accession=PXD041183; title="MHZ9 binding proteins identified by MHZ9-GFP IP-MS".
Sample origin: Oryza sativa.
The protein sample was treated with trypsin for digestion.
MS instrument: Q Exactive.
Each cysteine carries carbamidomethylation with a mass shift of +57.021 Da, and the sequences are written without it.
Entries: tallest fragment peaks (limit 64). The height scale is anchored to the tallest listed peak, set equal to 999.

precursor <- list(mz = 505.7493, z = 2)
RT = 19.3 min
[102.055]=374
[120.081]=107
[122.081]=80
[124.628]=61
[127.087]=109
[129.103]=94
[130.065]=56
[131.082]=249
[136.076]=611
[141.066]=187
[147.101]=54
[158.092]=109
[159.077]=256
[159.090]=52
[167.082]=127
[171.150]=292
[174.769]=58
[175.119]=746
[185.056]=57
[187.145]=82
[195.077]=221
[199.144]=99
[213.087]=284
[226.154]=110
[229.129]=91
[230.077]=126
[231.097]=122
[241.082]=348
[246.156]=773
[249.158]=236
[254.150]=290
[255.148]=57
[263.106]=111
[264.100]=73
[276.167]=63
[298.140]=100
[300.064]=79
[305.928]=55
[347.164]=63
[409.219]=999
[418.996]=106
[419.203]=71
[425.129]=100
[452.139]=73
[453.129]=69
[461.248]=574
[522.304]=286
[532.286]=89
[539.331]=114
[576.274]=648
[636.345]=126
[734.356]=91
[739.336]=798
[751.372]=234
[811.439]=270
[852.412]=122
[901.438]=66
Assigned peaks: [(175.119, "y1 +R"), (276.167, "y2 +T"), (461.248, "y4 +GQ"), (576.274, "y5 +D"), (739.336, "y6 +Y"), (159.077, "b2 +GT"), (158.092, "y1-17"), (141.066, "b2-18"), (254.150, "b3-18"), (131.082, "a2"), (136.076, "imm. Y")]
Call: GTLYDGQTR
Match probability: 99%
Also possible: nothing close
Modifications: none; Molecular formula: C42H67N13O16; Precursor mass error: +1.2 ppm; Bonds covered: 6 of 8; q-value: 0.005; Observed mass: 1009.484 Da